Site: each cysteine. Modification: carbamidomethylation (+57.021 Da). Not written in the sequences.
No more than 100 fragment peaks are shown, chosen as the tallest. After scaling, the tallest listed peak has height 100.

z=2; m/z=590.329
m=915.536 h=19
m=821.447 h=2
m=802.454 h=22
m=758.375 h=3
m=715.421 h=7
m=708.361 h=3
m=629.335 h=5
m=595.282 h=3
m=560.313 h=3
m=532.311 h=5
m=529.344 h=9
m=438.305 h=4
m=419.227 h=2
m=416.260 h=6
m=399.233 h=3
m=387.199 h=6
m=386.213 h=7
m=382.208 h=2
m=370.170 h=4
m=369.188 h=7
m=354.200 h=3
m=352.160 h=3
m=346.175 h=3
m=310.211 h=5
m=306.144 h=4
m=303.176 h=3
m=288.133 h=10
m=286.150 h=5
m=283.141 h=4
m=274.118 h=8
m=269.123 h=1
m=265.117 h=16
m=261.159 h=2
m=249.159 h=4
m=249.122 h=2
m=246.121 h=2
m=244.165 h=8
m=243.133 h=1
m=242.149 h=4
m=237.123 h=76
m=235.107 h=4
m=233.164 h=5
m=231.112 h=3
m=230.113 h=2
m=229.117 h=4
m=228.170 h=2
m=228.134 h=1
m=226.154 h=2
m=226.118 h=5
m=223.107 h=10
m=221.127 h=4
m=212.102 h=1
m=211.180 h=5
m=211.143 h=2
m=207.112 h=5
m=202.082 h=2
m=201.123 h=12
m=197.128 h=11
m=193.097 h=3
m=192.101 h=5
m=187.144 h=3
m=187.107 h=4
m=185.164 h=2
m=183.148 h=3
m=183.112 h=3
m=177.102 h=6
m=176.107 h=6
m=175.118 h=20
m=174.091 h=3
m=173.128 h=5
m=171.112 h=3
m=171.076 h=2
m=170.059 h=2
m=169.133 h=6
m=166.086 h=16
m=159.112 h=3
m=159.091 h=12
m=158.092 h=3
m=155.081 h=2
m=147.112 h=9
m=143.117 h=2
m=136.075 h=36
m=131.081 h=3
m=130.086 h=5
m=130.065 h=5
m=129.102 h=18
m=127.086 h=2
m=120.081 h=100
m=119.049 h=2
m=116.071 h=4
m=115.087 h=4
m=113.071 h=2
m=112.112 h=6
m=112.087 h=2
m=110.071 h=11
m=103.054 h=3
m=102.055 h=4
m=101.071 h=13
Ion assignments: y1+ +R at 175.118, y2+ +Q at 303.176, y3+ +L at 416.260, y4+ +I at 529.344, y5+ +W at 715.421, y6+ +S at 802.454, y7+ +L at 915.536, b2+ +TY at 265.117, y1-NH3+ at 158.092, y2-NH3+ at 286.150, y3-NH3+ at 399.233, a2+ at 237.123, LSW-H2O internal at 369.188, LSW internal at 387.199, Imm-Q at 101.071, Imm-R-NH3 at 112.087, Imm-Y at 136.075, Imm-W at 159.091
Proposed peptides:
* TYLSWILQR (0.99)
Molecular formula: C56H86N14O14
Explained intensity: 37%
Residues the ladder does not order: T1-Y2

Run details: The analysed material came from Rattus norvegicus. The digest was prepared with trypsin.